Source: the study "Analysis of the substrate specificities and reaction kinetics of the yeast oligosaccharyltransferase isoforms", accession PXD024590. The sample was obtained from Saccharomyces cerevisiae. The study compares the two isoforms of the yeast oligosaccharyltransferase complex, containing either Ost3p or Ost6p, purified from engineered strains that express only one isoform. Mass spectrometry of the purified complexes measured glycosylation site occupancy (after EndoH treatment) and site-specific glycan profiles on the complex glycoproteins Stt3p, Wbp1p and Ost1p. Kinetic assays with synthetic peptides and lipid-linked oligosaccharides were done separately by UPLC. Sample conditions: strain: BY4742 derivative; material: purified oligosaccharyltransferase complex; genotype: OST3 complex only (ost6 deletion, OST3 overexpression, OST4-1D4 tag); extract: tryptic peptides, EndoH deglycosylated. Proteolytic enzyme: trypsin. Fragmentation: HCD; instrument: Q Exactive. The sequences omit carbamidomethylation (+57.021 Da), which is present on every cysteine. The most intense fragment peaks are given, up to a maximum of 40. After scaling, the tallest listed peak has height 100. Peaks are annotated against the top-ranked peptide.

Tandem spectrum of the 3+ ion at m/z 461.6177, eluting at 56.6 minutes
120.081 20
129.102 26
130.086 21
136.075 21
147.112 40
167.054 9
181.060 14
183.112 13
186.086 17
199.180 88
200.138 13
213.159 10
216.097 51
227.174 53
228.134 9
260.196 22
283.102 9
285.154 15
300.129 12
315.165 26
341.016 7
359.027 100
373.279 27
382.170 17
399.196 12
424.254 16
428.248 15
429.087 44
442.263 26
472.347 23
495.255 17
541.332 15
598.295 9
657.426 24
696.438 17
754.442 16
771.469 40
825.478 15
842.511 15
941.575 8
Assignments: 147.11 [y1 +K] | 260.20 [y2 +I] | 373.28 [y3 +L] | 472.35 [y4 +V] | 657.43 [y6 +GQ] | 771.47 [y7 +N] | 842.51 [y8 +A] | 941.58 [y9 +V] | 227.17 [b2 +LI] | 442.26 [b4 +SQ] | 541.33 [b5 +V] | 129.10 [y1-H2O] | 130.09 [y1-NH3] | 754.44 [y7-NH3] | 825.48 [y8-NH3] | 424.25 [b4-H2O] | 199.18 [a2] | 186.09 [AN internal] | 200.14 [QV-CO internal] | 213.16 [VL internal] | 216.10 [SQ internal] | 228.13 [QV internal] | 285.15 [VAN internal] | 300.13 [NGQ internal] | 315.17 [SQV internal] | 399.20 [NGQV internal] | 428.25 [ISQV internal]
Putative IDs: {"LISQVANGQVLIK": "99%"}
Formula: C62H111N17O18
Monoisotopic mass: 1381.8293 Da
Mass error: +1.4 ppm
Explained intensity: 69%
Bond coverage: 9 of 12
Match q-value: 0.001
From protein: Dolichyl-diphosphooligosaccharide--protein glycosyltransferase subunit 1 (OST1, P41543)
Measured neutral mass: 1381.831 Da
Stretches of unproven order: S3-Q4, G8-Q9